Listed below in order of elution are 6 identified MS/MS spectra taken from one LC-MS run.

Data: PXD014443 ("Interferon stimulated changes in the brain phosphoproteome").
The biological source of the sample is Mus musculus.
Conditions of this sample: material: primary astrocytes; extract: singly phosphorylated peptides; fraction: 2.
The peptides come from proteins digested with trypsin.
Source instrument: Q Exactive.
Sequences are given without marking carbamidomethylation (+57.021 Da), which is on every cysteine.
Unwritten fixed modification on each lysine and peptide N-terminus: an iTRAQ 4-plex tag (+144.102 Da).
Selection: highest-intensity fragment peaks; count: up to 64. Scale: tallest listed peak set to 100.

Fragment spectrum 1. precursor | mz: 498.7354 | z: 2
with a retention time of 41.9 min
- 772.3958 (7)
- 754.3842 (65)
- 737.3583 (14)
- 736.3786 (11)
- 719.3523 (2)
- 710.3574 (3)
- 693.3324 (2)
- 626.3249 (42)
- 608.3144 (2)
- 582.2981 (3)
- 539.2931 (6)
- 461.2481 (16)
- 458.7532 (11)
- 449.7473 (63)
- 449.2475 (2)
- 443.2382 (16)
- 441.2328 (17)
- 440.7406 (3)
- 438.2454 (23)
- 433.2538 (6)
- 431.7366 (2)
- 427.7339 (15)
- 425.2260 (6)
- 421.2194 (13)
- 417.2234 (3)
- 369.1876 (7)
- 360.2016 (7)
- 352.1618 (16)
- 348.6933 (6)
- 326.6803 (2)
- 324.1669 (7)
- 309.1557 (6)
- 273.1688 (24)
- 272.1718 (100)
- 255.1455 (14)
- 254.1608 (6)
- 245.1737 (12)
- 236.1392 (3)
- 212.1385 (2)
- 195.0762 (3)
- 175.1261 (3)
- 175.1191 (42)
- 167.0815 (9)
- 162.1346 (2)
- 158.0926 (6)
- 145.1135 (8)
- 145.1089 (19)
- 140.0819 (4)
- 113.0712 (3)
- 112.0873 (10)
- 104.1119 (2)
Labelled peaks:
* 175.1191 = y1
* 272.1718 = y2
* 273.1688 = b1
* 360.2016 = b2
* 461.2481 = b3
* 158.0926 = y1-NH3
* 254.1608 = y2-H2O
* 255.1455 = y2-NH3
* 438.2454 = y4-H3PO4
* 539.2931 = y5-H3PO4
* 626.3249 = y6-H3PO4
* 443.2382 = b3-H2O
* 245.1737 = a1
* 433.2538 = a3
* 449.7473 = precursor-H3PO4^2
* 112.0873 = R-NH3 immonium
* 145.1089 = whole tag
Plausible peptides:
  QSTPS(+79.97)PR [very high, 99%]
Precursor mass error: +0.3 ppm | Bond coverage: 5 of 6 | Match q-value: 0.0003

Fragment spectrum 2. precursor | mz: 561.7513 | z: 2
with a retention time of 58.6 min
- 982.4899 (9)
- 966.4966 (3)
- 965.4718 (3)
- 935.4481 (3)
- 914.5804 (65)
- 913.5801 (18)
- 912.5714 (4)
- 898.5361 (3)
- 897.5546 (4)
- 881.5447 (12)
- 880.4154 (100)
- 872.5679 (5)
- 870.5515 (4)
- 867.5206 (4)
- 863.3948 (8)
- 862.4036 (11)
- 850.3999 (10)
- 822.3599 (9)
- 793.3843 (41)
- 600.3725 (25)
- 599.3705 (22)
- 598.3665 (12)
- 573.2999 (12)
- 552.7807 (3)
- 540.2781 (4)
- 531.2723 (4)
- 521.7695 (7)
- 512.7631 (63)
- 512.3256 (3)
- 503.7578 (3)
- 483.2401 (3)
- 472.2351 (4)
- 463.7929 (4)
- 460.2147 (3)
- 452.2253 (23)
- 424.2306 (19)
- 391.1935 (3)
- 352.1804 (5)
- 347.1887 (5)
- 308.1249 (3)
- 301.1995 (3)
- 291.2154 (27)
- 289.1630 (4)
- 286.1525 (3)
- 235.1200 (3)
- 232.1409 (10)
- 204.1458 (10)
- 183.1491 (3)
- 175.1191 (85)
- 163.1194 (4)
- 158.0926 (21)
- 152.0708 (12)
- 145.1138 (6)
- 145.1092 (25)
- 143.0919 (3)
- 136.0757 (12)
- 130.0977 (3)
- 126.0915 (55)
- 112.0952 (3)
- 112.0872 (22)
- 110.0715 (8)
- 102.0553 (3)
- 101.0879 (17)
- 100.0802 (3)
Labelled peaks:
* 175.1191 = y1
* 391.1935 = y3
* 232.1409 = b1
* 289.1630 = b2
* 452.2253 = b3
* 158.0926 = y1-NH3
* 286.1525 = y2-H2O
* 460.2147 = y4-H3PO4
* 573.2999 = y5-H3PO4
* 793.3843 = y7-H3PO4
* 850.3999 = b7-H3PO4
* 204.1458 = a1
* 424.2306 = a3
* 512.7631 = precursor-H3PO4^2
* 102.0553 = E immonium
* 112.0872 = R-NH3 immonium
* 136.0757 = Y immonium
* 145.1092 = whole tag
Plausible peptides:
  SGYLS(+79.97)SER [high, 90%]
  SGYLSS(+79.97)ER [very low, 5%]
Positional isomers that this scan does not fully resolve.
Precursor mass error: +0.4 ppm | Bond coverage: 5 of 7 | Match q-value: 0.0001

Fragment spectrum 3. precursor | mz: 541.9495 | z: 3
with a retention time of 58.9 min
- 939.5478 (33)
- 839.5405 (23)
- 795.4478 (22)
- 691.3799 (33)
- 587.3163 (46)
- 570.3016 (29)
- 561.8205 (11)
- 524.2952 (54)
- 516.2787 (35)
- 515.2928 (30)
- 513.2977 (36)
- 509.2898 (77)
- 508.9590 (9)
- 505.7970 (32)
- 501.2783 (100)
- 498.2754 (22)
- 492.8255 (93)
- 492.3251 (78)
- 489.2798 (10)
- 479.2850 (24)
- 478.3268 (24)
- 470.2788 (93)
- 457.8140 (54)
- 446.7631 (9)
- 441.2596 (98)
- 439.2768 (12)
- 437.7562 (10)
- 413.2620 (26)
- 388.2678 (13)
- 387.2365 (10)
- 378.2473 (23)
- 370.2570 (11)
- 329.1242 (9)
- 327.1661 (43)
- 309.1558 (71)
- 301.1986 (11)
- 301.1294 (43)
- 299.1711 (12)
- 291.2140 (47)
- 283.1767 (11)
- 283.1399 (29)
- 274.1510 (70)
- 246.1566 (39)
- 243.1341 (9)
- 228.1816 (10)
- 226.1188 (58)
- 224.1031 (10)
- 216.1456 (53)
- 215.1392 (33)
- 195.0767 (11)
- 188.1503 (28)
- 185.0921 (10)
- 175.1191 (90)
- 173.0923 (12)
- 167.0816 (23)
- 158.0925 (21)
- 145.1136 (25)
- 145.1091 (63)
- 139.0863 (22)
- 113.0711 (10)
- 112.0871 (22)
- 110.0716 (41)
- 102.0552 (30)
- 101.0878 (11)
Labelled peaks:
* 175.1191 = y1
* 246.1566 = y2
* 501.2783 = y5
* 274.1510 = b1
* 387.2365 = b2
* 516.2787 = b3
* 587.3163 = b4
* 158.0925 = y1-NH3
* 570.3016 = y6-H3PO4
* 505.7970 = y9-H3PO4^2
* 939.5478 = b6-NH3
* 513.2977 = b7-H3PO4^2
* 561.8205 = b8-H3PO4^2
* 509.2898 = precursor-H3PO4^3
* 327.1661 = PGTA internal
* 102.0552 = E immonium
* 112.0871 = R-NH3 immonium
* 145.1091 = whole tag
Plausible peptides:
  EIEAPKS(+79.97)PGTAR [very high, 99%]
Precursor mass error: -0.4 ppm | Bond coverage: 7 of 11 | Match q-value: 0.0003

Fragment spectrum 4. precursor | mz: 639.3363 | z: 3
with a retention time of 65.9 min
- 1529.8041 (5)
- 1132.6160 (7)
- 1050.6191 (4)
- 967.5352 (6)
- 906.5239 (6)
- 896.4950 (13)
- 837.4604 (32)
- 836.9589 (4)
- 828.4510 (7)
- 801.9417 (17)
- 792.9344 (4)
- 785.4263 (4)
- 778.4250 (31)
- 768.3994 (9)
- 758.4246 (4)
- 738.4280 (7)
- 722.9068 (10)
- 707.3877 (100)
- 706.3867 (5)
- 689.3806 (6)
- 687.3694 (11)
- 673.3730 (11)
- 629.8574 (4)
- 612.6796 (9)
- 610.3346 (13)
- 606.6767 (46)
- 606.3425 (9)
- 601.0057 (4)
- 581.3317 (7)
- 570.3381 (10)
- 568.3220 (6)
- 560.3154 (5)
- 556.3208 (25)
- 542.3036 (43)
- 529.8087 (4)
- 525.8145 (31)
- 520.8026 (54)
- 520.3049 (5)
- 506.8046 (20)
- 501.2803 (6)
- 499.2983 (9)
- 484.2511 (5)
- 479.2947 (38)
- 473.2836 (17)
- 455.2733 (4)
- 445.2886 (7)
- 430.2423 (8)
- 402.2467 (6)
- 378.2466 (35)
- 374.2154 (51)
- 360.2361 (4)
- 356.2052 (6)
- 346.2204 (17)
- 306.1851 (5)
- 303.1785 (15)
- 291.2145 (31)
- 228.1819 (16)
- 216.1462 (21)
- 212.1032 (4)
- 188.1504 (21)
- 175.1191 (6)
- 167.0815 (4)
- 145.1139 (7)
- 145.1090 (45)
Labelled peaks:
* 291.2145 = y1
* 378.2466 = y2
* 479.2947 = y3
* 610.3346 = y4
* 707.3877 = y5
* 778.4250 = y6
* 1050.6191 = y7
* 525.8145 = y7^2
* 216.1462 = b1
* 303.1785 = b2
* 374.2154 = b3
* 473.2836 = b4
* 360.2361 = y2-H2O
* 689.3806 = y5-H2O
* 581.3317 = y8-H2O^2
* 629.8574 = y9-H2O^2
* 673.3730 = y10-H3PO4^2
* 722.9068 = y11-H3PO4^2
* 758.4246 = y12-H3PO4^2
* 801.9417 = y13-H3PO4^2
* 356.2052 = b3-H2O
* 455.2733 = b4-H2O
* 542.3036 = b5-H3PO4
* 768.3994 = b7-H3PO4
* 520.8026 = b8-H3PO4^2
* 556.3208 = b9-H3PO4^2
* 188.1504 = a1
* 346.2204 = a3
* 445.2886 = a4
* 606.6767 = precursor-H3PO4^3
* 402.2467 = EK internal
* 499.2983 = PEK internal
* 570.3381 = PEKA internal
* 145.1090 = whole tag
Plausible peptides:
  ASAVS(+79.97)PEKAPMTSK [very high, 99%]
Precursor mass error: +1.0 ppm | Bond coverage: 11 of 13

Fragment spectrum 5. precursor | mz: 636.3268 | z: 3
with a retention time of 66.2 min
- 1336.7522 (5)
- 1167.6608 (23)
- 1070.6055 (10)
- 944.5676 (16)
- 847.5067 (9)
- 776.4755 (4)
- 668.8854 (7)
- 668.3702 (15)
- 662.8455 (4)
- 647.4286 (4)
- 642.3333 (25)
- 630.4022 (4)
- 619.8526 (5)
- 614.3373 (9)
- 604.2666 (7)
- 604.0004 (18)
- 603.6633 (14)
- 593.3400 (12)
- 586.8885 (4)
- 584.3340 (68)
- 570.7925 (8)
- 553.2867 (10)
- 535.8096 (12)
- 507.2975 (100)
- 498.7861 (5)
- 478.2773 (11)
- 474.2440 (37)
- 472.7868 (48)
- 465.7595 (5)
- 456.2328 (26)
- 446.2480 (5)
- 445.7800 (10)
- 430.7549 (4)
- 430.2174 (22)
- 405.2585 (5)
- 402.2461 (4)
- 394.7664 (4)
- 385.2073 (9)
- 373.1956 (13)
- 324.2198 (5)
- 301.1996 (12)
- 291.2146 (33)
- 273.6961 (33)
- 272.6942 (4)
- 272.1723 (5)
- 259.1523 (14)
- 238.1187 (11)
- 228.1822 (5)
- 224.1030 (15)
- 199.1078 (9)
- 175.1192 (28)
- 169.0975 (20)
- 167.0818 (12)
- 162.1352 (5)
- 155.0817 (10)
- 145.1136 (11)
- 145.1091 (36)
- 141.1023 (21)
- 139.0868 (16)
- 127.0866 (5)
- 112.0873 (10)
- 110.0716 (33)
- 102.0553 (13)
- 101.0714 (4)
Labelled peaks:
* 291.2146 = y1
* 647.4286 = y4
* 324.2198 = y4^2
* 776.4755 = y5
* 847.5067 = y6
* 944.5676 = y7
* 472.7868 = y7^2
* 259.1523 = b1
* 373.1956 = b3
* 474.2440 = b4
* 642.3333 = b6
* 630.4022 = y4-NH3
* 507.2975 = y8-H3PO4^2
* 1070.6055 = y9-H3PO4
* 535.8096 = y9-H3PO4^2
* 1167.6608 = y10-H3PO4
* 584.3340 = y10-H3PO4^2
* 619.8526 = y11-H3PO4^2
* 456.2328 = b4-H2O
* 553.2867 = b5-H2O
* 446.2480 = a4
* 614.3373 = a6
* 603.6633 = precursor-H3PO4^3
* 127.0866 = PG-CO internal
* 141.1023 = PA-CO internal
* 155.0817 = PG internal
* 169.0975 = PA internal
* 199.1078 = TP internal
* 102.0553 = E immonium
* 112.0873 = R-NH3 immonium
* 145.1091 = whole tag
* 604.0004 = precursor-H3PO4^3 iso1
Plausible peptides:
  NGGTPAPGS(+79.97)PAESLRK [very high, 99%]
Precursor mass error: +1.7 ppm | Bond coverage: 9 of 15 | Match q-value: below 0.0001

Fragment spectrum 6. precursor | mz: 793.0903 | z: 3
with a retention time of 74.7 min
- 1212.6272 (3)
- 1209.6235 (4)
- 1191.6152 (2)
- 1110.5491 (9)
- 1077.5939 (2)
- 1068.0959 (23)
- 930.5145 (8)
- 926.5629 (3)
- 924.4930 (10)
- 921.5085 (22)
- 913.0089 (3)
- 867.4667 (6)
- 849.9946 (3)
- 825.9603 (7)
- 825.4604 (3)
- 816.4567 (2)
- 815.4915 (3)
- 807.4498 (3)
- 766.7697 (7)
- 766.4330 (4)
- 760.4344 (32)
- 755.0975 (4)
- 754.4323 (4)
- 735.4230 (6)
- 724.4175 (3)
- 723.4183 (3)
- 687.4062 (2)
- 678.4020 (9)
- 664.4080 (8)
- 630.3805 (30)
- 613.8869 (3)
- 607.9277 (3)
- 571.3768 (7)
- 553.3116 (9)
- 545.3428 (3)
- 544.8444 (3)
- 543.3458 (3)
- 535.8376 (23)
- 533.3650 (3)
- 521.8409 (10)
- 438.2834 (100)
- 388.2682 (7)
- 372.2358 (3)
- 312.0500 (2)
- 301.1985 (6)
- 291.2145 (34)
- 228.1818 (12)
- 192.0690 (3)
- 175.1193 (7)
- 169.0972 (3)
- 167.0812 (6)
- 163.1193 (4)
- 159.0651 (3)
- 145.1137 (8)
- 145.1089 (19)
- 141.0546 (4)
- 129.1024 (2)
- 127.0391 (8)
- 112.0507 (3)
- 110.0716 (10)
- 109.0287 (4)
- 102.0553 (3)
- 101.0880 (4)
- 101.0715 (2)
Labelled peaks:
* 291.2145 = y1
* 438.2834 = y2
* 553.3116 = y3
* 723.4183 = y5
* 867.4667 = y7
* 924.4930 = y8
* 1110.5491 = y10
* 1209.6235 = y11
* 825.4604 = y14^2
* 1191.6152 = y11-H2O
* 816.4567 = y14-H2O^2
* 543.3458 = b3-H2O
* 630.3805 = b4-H3PO4
* 535.8376 = b7-H3PO4^2
* 613.8869 = b9-H3PO4^2
* 678.4020 = b10-H3PO4^2
* 735.4230 = b12-H3PO4^2
* 807.4498 = b14-H3PO4^2
* 921.5085 = b16-H3PO4^2
* 533.3650 = a3
* 760.4344 = precursor-H3PO4^3
* 169.0972 = PA internal
* 102.0553 = E immonium
* 145.1089 = whole tag
* 825.9603 = y14^2 iso1
Plausible peptides:
  GSKS(+79.97)PAKVGEGGSGIDFK [high, 85%]
  GS(+79.97)KSPAKVGEGGSGIDFK [very low, 15%]
Positional isomers that this scan does not fully resolve.
Precursor mass error: -2.0 ppm | Bond coverage: 9 of 17